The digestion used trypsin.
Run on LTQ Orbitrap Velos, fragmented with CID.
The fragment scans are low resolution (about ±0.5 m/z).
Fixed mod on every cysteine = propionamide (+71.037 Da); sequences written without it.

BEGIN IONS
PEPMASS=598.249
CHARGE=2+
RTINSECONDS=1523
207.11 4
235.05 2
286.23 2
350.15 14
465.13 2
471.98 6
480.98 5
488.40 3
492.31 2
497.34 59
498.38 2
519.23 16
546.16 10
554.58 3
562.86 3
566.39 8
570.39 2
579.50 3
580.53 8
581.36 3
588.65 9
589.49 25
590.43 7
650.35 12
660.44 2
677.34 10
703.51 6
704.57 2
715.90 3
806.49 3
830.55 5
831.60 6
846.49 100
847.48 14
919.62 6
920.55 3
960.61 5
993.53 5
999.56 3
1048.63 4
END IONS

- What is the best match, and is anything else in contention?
  * AMM[Oxidation]PVMGDDGR, 99%

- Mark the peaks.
  350.15	b3
497.34	y9 2+
519.23	y5
546.16	b5
562.86	y10 2+
589.49	prec-H2O 2+
650.35	y6
677.34	b6
846.49	y8
847.48	y8 iso1
993.53	y9

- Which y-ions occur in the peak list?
  y5, y6, y8, y9 and y10.

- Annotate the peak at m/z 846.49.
  At m/z 846.49 the ion is y8, which denotes the last 8 residues (PVMGDDGR), charge 1+.